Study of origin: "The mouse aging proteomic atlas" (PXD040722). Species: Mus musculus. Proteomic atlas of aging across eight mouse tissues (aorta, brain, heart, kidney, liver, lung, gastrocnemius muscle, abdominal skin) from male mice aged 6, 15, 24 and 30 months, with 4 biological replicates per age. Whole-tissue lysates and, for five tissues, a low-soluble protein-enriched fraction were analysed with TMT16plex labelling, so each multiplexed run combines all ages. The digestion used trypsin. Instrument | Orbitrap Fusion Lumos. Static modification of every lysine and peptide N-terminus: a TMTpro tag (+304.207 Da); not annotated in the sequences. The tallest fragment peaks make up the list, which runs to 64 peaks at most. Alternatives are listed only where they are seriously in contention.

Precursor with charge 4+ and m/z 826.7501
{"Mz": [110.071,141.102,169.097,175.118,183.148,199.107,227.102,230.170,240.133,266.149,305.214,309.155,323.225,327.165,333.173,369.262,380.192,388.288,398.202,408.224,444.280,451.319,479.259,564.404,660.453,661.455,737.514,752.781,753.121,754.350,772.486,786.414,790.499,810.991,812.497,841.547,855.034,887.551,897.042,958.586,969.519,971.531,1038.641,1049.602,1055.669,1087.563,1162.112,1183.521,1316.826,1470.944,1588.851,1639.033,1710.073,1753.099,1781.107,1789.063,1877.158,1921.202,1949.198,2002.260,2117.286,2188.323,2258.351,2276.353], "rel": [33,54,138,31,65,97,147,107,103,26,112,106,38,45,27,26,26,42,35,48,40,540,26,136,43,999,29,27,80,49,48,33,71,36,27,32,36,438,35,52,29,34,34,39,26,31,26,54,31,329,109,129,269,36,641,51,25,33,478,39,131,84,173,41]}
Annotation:
- 451.319: y1 +K
- 564.404: y2 +L
- 661.455: y3 +P
- 790.499: y4 +E
- 887.551: y5 +P
- 444.280: y5^2
- 958.586: y6 +A
- 737.514: b1 +K
- 369.262: b1^2
- 1038.641: b4 +ETA
- 1470.944: b5 +K
- 1639.033: b7 +PA
- 1710.073: b8 +A
- 1781.107: b9 +A
- 1949.198: b11 +PA
- 2117.286: b13 +PA
- 2188.323: b14 +A
- 772.486: y4-H2O
- 1921.202: a11
- 141.102: PA-CO internal
- 169.097: PA internal
- 199.107: PE-CO internal
- 227.102: PE internal
- 240.133: PAA internal
- 266.149: PAP internal
- 327.165: PAAS internal
- 398.202: PAASA internal
- 408.224: PAAAP internal
- 479.259: PAAAPA internal
- 305.214: intact tag
Hits:
1. KETAKPAAAPAPAASAAPEPLK | 99%
Modifications: only the fixed ones | Chemical formula: C125[13C]28H255N29[15N]8O41 | Calculated monoisotopic mass: 3302.9708 Da | Error: +0.1 ppm | Explained intensity: 77% | Backbone bonds with an ion: 15 of 21 | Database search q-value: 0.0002 | Source protein: Myosin, light polypeptide 4 (Myl4, D6RFU4) | Location: 10-31 | Measured neutral mass: 3302.971 Da